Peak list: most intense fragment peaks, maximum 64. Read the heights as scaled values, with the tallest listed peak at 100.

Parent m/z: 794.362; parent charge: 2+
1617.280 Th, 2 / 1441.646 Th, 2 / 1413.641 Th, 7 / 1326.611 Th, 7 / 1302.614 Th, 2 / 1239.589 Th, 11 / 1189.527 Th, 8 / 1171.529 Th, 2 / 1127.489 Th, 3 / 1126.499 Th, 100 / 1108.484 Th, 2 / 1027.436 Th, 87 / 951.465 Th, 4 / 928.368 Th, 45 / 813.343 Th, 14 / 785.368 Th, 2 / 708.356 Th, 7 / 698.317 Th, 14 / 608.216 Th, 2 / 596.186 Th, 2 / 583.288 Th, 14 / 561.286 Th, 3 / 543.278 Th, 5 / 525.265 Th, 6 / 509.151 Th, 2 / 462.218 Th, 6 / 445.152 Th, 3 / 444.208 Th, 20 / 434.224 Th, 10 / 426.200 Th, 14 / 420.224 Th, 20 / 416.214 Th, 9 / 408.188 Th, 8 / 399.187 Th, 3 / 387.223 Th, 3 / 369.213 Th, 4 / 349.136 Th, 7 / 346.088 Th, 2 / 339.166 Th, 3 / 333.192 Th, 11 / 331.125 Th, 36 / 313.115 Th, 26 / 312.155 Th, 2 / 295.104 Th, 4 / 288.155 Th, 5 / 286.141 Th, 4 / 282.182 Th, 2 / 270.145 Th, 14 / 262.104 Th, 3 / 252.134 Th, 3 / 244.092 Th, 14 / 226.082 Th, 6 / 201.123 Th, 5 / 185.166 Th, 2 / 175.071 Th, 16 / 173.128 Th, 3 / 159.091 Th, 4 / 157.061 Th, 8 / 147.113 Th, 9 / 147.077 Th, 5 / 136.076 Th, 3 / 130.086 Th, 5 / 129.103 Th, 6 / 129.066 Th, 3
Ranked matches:
* SSSSIVVDDDYSWK (high)
Modified residues: none
Chemical formula: C69H102N16O27
Bonds covered: 12 of 13
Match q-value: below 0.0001
Protein match: Sec39 domain-containing protein (SMACR_04042, A0A8S8ZZ44)
Position in protein: 731-744
Taxon: Sordaria macrospora
Neutral mass: 1586.709 Da
Order taken from the database: none
Explained peaks: 129.103 -> y1-18; 130.086 -> y1-17; 136.076 -> immonium Y; 147.077 -> a2; 147.113 -> y1; 157.061 -> b2-18; 159.091 -> immonium W; 173.128 -> int. SI-28; 175.071 -> b2; 201.123 -> int. SI; 244.092 -> b3-18; 262.104 -> b3; 270.145 -> int. SSI-18; 288.155 -> int. SSI; 331.125 -> b4-18; 333.192 -> y2; 346.088 -> int. DDD; 349.136 -> b4; 387.223 -> int. SSIV; 420.224 -> y3; 434.224 -> a5; 444.208 -> b5-18; 462.218 -> b5; 509.151 -> int. DDDY; 543.278 -> b6-18; 561.286 -> b6; 583.288 -> y4; 698.317 -> y5; 813.343 -> y6; 928.368 -> y7; 1027.436 -> y8; 1108.484 -> y9-18; 1126.499 -> y9; 1239.589 -> y10; 1326.611 -> y11; 1413.641 -> y12

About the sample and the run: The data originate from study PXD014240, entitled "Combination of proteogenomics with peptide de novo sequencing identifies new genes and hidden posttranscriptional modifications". The sample derives from Sordaria macrospora. Recorded for this sample: strain: R19027 (wild type); genotype: wild type; genome: PRJNA391581; material: mycelium; time: 7 days; medium: BMM liquid medium; method: trypsin digestion, pH 8. Proteins were cut into peptides with trypsin.